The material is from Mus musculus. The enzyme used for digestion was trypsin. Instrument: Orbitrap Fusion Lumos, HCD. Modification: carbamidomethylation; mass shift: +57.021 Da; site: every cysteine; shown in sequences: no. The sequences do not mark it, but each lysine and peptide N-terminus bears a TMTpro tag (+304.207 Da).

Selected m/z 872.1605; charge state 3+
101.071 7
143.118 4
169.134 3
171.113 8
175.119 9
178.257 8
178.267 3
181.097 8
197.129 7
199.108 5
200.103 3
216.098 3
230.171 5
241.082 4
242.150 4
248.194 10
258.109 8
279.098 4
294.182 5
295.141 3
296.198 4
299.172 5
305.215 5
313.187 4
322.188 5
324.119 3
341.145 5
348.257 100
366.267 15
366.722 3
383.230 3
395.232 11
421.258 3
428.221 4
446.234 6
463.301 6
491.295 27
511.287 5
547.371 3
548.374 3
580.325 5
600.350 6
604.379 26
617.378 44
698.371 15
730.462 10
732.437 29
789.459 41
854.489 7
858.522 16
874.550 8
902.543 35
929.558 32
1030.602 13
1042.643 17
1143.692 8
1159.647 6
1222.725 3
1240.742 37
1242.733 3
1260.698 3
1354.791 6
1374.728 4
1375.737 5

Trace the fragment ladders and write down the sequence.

Precursor m/z = 872.1605, charge = 3+, neutral mass = 2613.460 Da.

y series | from C-terminus | start H2O + H+ (19.018):
y1 175.119: +156.101 = R
y2 322.188: +147.069 = F
y3 421.258: +99.070 = V
y5 617.378: +196.120 = a gap that could be P + V
y6 730.462: +113.084 = L/I
y7 858.522: +128.060 = Q
y8 929.558: +71.036 = A
y9 1042.643: +113.085 = L/I
y10 1143.692: +101.049 = T
y11 1240.742: +97.050 = P
y12 1354.791: +114.049 = N
Interval from the last y ion to the full peptide (MH+): 1259.68 = an unread stretch

With a proton (1.007) as the starting point, the b ladder from the N-terminus reads:
b1 491.295: +490.288 = W with the terminal +304.21
b2 604.379: +113.084 = L/I
b3 732.437: +128.058 = Q
b4 789.459: +57.022 = G
b5 902.543: +113.084 = L/I
b6 1030.602: +128.059 = Q
b7 1159.647: +129.045 = E
b8 1260.698: +101.051 = T
b9 1374.728: +114.030 = N

These singly charged ions give only part of the sequence: WLQGLQETNPTLAQL[gap 196.120]VFR. Read L as L or I.

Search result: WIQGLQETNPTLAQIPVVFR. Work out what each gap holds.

196.120: PV, 196.121 by calculation
Peptide mass: 2613.460 Da (calculated).

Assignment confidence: secure
Matched peaks: 175.119 is y1+; 322.188 is y2+; 421.258 is y3+; 617.378 is y5+; 730.462 is y6+; 858.522 is y7+; 929.558 is y8+; 1042.643 is y9+; 1143.692 is y10+; 1240.742 is y11+; 1354.791 is y12+; 491.295 is b1+; 604.379 is b2+; 732.437 is b3+; 789.459 is b4+; 902.543 is b5+; 1030.602 is b6+; 1159.647 is b7+; 1260.698 is b8+; 1374.728 is b9+; 600.350 is y5-NH3+; 1222.725 is y11-H2O+; 463.301 is a1+; 874.550 is a5+; 143.118 is internal GL-CO; 169.134 is internal PV-CO; 171.113 is internal GL; 181.097 is internal PT-H2O; 197.129 is internal PV; 199.108 is internal PT; 200.103 is internal AQ; 216.098 is internal TN; 242.150 is internal IQ; 258.109 is internal QE; 296.198 is internal PVV; 299.172 is internal IQG; 313.187 is internal LAQ; 383.230 is internal PTLA; 511.287 is internal PTLAQ; 101.071 is imm Q; 305.215 is cleaved tag; 1375.737 is b9+ 13C